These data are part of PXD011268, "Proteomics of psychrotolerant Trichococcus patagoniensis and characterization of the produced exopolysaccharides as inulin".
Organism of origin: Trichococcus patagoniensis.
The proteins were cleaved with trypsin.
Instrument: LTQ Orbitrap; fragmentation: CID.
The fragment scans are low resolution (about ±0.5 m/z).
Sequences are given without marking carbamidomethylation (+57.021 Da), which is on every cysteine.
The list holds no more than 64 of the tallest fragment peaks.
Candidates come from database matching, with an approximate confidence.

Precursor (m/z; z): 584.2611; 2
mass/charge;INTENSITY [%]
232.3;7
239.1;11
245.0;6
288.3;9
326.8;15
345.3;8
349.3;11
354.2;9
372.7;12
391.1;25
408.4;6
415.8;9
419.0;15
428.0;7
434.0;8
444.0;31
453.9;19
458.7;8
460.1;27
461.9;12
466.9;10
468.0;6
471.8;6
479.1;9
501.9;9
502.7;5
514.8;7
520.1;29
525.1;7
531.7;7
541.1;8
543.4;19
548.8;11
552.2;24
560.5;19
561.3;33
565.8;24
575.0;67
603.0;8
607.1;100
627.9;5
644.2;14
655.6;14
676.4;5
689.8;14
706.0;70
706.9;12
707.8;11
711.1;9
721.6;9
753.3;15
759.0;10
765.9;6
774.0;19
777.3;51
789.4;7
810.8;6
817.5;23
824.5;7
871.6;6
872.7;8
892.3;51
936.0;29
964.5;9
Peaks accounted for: [(460.1, "y4"), (607.1, "y5 +M[+15.9949]"), (706.0, "y6 +V"), (777.3, "y7 +A"), (892.3, "y8 +D"), (520.1, "y9 2+ +M[+15.9949]"), (548.8, "y10 2+ +G"), (391.1, "b4"), (461.9, "b5 +A"), (561.3, "b6 +V"), (444.0, "b5-H2O"), (434.0, "a5"), (575.0, "p-H2O 2+"), (706.9, "y6 isotope")]
Hits:
  AGM[+15.9949]DAVM[+15.9949]DLGR 0.99
Modified residues: oxidation on M3 and oxidation on M7 | Precursor error: +1.4 ppm | Bonds covered: 7 of 10 | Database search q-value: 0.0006 | Precursor neutral mass: 1166.508 Da